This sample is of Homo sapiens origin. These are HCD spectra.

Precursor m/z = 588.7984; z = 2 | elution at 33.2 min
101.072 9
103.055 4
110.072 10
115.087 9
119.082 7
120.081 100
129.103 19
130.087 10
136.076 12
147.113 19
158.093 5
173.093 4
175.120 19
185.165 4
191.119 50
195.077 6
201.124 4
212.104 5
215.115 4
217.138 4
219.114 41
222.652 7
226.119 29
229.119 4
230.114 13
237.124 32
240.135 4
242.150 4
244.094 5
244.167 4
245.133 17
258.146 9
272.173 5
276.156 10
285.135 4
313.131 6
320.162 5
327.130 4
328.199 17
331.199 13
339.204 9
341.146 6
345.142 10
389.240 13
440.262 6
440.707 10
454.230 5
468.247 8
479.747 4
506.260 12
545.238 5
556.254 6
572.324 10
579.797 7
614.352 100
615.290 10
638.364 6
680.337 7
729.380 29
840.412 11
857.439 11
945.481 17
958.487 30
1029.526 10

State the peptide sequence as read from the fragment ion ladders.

The precursor at m/z 588.7984 with charge 2+ has a neutral mass of 1175.582 Da.

Beginning at water plus a proton (19.018), read the y ions from the C-terminus:
y1 147.113: +128.095 = K
y2 276.156: +129.043 = E
y3 389.240: +113.084 = L/I
y5 614.352: +225.112 = a gap that could be P + Q
y6 729.380: +115.028 = D
y7 857.439: +128.059 = Q
y8 958.487: +101.048 = T
y9 1029.526: +71.039 = A
Last y -> MH+ (whole peptide): 147.06 = F

b ions, from the N-terminus, starting at a proton (1.007):
b2 219.114: +218.107 = a gap that could be A + F
b3 320.162: +101.048 = T

What the steps support is FATQD<225.112>LEK; they leave the rest open. L = Leu or Ile.

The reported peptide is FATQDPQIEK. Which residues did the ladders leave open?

225.112: PQ, 225.111 by calculation
Total: 1175.582 Da calculated, 1175.582 Da from the precursor.

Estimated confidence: high
Assigned peaks: 101.072 [Q immonium], 120.081 [F immonium], 129.103 [y1-18], 130.087 [y1-17], 147.113 [y1], 173.093 [AT internal], 191.119 [a2], 212.104 [TQ-18 internal], 219.114 [b2], 226.119 [PQ internal], 230.114 [TQ internal], 242.150 [QI internal], 244.094 [QD internal], 258.146 [y2-18], 276.156 [y2], 320.162 [b3], 327.130 [TQD-18 internal], 339.204 [PQI internal], 341.146 [QDP internal], 345.142 [TQD internal], 389.240 [y3], 454.230 [DPQI internal], 468.247 [PQIE internal], 479.747 [y8^2], 506.260 [y9-18^2], 545.238 [b5-18], 579.797 [p-18^2], 614.352 [y5], 729.380 [y6], 840.412 [y7-17], 857.439 [y7], 958.487 [y8], 1029.526 [y9]